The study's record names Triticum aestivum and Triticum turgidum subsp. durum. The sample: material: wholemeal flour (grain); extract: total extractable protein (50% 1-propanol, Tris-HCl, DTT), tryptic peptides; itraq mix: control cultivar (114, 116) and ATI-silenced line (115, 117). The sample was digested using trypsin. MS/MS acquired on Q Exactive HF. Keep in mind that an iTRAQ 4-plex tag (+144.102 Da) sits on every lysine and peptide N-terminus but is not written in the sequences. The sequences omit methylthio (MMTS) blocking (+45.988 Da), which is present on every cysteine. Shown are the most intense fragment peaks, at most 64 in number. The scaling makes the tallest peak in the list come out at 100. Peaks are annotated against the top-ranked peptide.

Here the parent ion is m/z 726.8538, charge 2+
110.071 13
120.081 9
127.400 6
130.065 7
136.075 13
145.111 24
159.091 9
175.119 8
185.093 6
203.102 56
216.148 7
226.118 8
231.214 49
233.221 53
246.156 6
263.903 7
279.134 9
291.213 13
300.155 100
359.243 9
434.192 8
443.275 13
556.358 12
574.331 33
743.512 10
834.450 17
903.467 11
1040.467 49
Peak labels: imm Y = 136.075, whole tag = 145.111, y2-H2O = 185.093, y2 = 203.102, b1 = 246.156, y3 = 300.155, b2 = 359.243, b5 = 574.331, b7 = 834.450, b9 = 1040.467
Sequence: TITGGPYCGLPPS (prob. 99%)
Modified residues: only the fixed ones
Molecular formula: C61[13C]3H101N14[15N]O19S2
Calculated mass: 1451.6911 Da
Precursor mass error: +1.4 ppm
Bonds covered: 7 of 12
Protein match: Bifunctional inhibitor/plant lipid transfer protein/seed storage helical domain-containing protein (A0A1D5UB33)
Residues: 171-183
Protein's organism: Triticum aestivum
Measured neutral mass: 1451.693 Da
Residues the ladder does not order: T3-G5, P6-Y7, C8-G9, P12-S13